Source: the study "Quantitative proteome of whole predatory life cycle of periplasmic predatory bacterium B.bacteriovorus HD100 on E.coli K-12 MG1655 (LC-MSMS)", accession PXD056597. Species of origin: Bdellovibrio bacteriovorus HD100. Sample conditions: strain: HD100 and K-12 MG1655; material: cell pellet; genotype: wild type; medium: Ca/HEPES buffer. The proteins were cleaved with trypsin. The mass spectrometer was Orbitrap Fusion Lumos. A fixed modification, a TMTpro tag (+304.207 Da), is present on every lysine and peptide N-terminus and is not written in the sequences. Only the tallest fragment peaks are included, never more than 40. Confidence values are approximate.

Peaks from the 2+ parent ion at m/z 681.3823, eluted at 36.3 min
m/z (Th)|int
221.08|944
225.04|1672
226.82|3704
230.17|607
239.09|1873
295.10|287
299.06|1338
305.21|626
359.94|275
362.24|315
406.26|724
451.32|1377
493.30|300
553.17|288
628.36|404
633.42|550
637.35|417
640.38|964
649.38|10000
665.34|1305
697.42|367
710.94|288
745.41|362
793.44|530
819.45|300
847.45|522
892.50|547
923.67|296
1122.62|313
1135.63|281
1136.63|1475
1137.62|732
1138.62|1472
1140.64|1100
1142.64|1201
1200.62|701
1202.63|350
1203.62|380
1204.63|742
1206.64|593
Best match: TSGDM[+15.9949]VK
Estimated confidence: 0.90
Modified residues: oxidation on M5
Formula: C45[13C]14H102N10[15N]4O19S
Precursor mass error: -1.2 ppm
Bonds covered: 4 of 6
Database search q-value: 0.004
Precursor neutral mass: 1360.750 Da
Ions assigned: tag ion = 305.21 | b1 = 406.26 | y1 = 451.32 | b2 = 493.30 | y3-CH4SO = 633.42 | a4 = 637.35 | parent-CH4SO^2+ = 649.38 | b4 = 665.34 | y3 = 697.42 | b6-CH4SO = 847.45 | y6-CH4SO = 892.50